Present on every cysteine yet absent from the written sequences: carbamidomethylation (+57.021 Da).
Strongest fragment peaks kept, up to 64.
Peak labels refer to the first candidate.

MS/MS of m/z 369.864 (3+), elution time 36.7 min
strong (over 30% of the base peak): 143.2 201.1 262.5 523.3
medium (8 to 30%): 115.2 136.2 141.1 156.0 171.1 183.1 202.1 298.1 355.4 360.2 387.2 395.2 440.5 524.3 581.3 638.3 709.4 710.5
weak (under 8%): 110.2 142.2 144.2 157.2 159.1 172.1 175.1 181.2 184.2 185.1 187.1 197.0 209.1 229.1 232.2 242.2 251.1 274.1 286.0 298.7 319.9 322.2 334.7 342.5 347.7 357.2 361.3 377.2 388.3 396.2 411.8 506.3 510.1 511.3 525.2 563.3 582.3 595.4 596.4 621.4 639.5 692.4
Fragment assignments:
360.2: y3+
523.3: y4+
262.5: y4++
638.3: y5+
709.4: y6+
355.4: y6++
411.8: y7++
440.5: y8++
229.1: b2+
115.2: b2++
201.1: a2+
136.2: imm. Y
361.3: y3+ isotope
524.3: y4+ isotope
639.5: y5+ isotope
710.5: y6+ isotope
Rank 1: DIGLADYGRK - 99%
Mods: none
Chemical formula: C48H78N14O16
Calculated monoisotopic mass: 1106.5720 Da
Matched intensity: 50%
Bonds covered: 6 of 9
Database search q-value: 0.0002
Taxon: Methylorubrum extorquens

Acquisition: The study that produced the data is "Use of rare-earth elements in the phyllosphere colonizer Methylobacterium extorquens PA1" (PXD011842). Source organism: Methylorubrum extorquens PA1. Sample conditions: strain: PA1; material: bacterial cells. Protease used: trypsin. Instrument and fragmentation method: Orbitrap Fusion, HCD. Fragment m/z values are accurate only to about 0.5.